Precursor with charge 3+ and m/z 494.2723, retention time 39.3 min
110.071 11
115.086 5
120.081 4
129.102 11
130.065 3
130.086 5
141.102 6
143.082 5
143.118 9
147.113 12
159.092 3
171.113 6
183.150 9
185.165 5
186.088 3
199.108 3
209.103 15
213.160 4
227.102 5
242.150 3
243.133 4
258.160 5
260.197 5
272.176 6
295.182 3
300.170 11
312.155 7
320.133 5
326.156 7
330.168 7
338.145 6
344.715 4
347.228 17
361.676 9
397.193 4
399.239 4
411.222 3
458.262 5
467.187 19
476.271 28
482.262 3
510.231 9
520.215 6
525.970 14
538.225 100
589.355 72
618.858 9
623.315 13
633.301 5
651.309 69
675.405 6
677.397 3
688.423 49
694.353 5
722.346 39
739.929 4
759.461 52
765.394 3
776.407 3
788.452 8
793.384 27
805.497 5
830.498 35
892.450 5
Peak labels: 147.11 y(1), 260.20 y(2), 347.23 y(3), 476.27 y(4), 589.36 y(5), 295.18 y(5)^2, 688.42 y(6), 344.72 y(6)^2, 759.46 y(7), 830.50 y(8), 209.10 b(2), 338.15 b(3), 467.19 b(4), 538.23 b(5), 651.31 b(6), 326.16 b(6)^2, 722.35 b(7), 361.68 b(7)^2, 793.38 b(8), 397.19 b(8)^2, 892.45 b(9), 129.10 y(1)-H2O, 130.09 y(1)-NH3, 458.26 y(4)-H2O, 320.13 b(3)-H2O, 520.22 b(5)-H2O, 633.30 b(6)-H2O, 510.23 a(5), 623.32 a(6), 694.35 a(7), 115.09 int(AA-CO), 143.08 int(AA), 143.12 int(AV-CO), 171.11 int(AV), 185.17 int(VL-CO), 213.16 int(VL), 242.15 int(AAV), 243.13 int(LE), 312.16 int(LES-H2O), 330.17 int(LES), 110.07 imm(H)
Possible sequences:
  HAEEALAAVLESIK (99%)
Explained intensity: 85% | Protein match: Histone family protein DNA-binding protein (Amuc_1896, B2UNJ4) | Order not shown by the fragments: H1-A2

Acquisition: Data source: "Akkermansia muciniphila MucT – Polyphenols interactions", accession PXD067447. Biological source: Akkermansia muciniphila ATCC BAA-835. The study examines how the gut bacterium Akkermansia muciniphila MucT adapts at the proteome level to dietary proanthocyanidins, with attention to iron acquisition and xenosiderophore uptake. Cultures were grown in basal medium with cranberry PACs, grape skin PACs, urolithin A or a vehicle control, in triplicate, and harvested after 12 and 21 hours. The sample: strain: MucT (ATCC BAA-835); material: cells; medium: basal medium; treatment: vehicle control; time: 21 h. The proteins had been digested by trypsin. Acquired on Orbitrap Exploris 480 with HCD.